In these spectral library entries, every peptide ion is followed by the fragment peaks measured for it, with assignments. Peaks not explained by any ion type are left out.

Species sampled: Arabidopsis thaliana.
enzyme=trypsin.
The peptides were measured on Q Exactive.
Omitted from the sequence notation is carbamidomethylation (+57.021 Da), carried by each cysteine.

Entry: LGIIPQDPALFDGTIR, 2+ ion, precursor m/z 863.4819
171.113 7 [b2]
175.118 8 [y1]
211.144 6 [int(IP)]
226.118 20 [int(PQ)]
256.202 6 [a3]
284.196 72 [b3]
341.144 39 [int(PQD)]
369.286 16 [a4]
397.280 7 [b4]
446.273 32 [y4]
665.344 26 [y12++]
708.370 9 [y6]
721.888 5 [y13++]
821.447 7 [y7]
989.540 89 [y9]
1104.569 23 [y10]
1329.676 100 [y12]
Chance of being right: 0.99